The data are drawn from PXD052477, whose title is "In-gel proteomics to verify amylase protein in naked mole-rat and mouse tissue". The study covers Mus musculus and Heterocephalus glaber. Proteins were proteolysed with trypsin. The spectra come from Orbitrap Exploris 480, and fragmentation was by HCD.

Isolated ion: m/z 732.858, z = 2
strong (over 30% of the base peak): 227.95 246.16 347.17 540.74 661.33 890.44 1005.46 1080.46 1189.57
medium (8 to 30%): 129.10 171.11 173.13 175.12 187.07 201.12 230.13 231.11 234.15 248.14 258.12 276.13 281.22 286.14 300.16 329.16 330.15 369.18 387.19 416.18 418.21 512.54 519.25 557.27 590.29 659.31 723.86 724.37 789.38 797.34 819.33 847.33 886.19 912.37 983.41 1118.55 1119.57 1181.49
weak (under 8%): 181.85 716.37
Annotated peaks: 175.12 y1 +R | 246.16 y2 +A | 418.21 y4 +GD | 519.25 y5 +T | 590.29 y6 +A | 661.33 y7 +A | 789.38 y8 +Q | 890.44 y9 +T | 1005.46 y10 +D | 1118.55 y11 +L | 1189.57 y12 +A | 276.13 b2 +QF | 347.17 b3 +A | 258.12 b2-H2O | 329.16 b3-H2O | 330.15 b3-NH3 | 557.27 b5-H2O | 659.31 b6-NH3 | 248.14 a2 | 723.86 prec-H2O 2+ | 187.07 int DA | 300.16 int ALD | 416.18 int DTQA
Top candidate: QFALDTQAATGDAR (prob. 0.99)
Explained intensity: 52%
Bond coverage: 11 of 13
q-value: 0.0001
Neutral mass: 1463.701 Da
Residues whose order the peaks leave open: Q1-F2, G11-D12